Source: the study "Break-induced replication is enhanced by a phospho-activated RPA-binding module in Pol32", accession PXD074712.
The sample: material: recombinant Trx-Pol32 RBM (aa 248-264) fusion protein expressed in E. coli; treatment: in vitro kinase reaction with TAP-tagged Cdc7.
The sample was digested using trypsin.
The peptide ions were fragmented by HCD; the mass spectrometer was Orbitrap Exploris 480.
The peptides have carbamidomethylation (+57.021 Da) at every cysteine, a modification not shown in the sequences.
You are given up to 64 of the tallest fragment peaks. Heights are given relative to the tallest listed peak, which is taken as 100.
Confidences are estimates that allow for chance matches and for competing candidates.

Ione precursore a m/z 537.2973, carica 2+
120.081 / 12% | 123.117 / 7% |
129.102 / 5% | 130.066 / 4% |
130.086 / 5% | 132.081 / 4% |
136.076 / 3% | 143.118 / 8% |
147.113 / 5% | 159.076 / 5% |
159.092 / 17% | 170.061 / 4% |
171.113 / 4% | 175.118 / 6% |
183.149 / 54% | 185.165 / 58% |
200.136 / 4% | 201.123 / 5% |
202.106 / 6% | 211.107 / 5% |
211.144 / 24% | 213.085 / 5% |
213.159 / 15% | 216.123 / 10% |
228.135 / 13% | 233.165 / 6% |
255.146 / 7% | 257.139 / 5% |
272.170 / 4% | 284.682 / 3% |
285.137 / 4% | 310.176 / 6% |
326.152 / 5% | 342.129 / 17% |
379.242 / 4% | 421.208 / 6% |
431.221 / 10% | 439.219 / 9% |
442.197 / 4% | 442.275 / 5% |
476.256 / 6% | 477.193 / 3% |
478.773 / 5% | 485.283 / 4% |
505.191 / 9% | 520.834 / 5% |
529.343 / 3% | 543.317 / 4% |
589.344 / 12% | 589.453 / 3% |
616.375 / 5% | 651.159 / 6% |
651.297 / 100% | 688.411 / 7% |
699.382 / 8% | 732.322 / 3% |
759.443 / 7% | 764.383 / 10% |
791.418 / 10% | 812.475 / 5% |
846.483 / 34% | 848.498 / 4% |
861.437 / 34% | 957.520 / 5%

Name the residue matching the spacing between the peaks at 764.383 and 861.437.
They sit 97.054 apart, and that matches proline (P) (residue mass 97.053).

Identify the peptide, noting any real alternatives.
VIPLPDEYK, probability 99%

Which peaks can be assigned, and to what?
147.113 -> y1 | 310.176 -> y2 | 439.219 -> y3 | 651.297 -> y5 | 326.152 -> y5++ | 764.383 -> y6 | 861.437 -> y7 | 431.221 -> y7++ | 213.159 -> b2 | 129.102 -> y1-H2O | 130.086 -> y1-NH3 | 421.208 -> y3-H2O | 185.165 -> a2 | 342.129 -> PDE internal | 505.191 -> PDEY internal | 136.076 -> imm Y

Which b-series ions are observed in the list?
b2.

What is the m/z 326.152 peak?
m/z 326.152: y5++, the last 5 residues (PDEYK), charge 2+.

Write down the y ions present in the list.
y1, y2, y3, y5, y6 and y7.